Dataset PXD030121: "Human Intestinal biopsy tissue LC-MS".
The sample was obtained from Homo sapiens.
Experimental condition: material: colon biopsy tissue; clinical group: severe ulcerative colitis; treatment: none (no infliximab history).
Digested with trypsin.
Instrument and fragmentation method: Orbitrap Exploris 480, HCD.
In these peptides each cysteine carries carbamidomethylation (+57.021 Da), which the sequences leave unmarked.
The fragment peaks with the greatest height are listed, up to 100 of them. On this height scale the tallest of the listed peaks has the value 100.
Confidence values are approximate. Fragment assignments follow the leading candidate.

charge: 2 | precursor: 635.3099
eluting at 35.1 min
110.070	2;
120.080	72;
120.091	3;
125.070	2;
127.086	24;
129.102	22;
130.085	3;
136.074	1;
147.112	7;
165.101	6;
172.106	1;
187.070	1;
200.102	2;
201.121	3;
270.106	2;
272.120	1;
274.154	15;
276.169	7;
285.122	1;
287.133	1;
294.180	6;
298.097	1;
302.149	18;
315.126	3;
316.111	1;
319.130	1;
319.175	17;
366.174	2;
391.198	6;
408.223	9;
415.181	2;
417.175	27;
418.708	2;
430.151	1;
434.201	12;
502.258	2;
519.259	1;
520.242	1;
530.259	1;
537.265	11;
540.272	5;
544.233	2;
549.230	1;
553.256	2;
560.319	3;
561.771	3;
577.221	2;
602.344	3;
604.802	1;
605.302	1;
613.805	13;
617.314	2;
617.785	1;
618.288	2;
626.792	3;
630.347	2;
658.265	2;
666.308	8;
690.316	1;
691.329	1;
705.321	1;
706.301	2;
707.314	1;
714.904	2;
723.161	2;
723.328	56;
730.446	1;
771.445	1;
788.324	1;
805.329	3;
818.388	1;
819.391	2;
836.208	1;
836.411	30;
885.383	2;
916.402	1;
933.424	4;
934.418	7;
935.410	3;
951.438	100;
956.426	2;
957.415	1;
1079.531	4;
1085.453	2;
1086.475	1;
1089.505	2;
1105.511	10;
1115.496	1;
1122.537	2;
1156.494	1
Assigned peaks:
m/z 120.08: imm. F
m/z 129.10: y1-H2O
m/z 130.09: y1-NH3
m/z 147.11: y1
m/z 187.07: GE internal
m/z 276.17: y2-H2O
m/z 287.13: K[Carbamyl]D internal
m/z 294.18: y2
m/z 302.15: b2-NH3
m/z 316.11: GEE internal
m/z 319.18: b2
m/z 391.20: y3-NH3
m/z 408.22: y3
m/z 415.18: DLGE internal
m/z 417.18: b3-NH3
m/z 418.71: y7++
m/z 434.20: b3
m/z 519.26: y4-H2O
m/z 520.24: y4-NH3
m/z 530.26: b4-NH3
m/z 537.27: y4
m/z 561.77: y9++
m/z 626.79: parent-NH3++
m/z 666.31: y5
m/z 705.32: y6-H2O
m/z 706.30: y6-NH3
m/z 723.33: y6
m/z 819.39: y7-NH3
m/z 836.41: y7
m/z 933.42: y8-H2O
m/z 934.42: y8-NH3
m/z 951.44: y8
m/z 1122.54: y9
Possible sequences: {"FK[Carbamyl]DLGEENFK": "90%"}
Explained intensity: 73%
From protein: Albumin (ALB, P02768)
Location: 35-44
Organism: Homo sapiens
Order taken from the database: none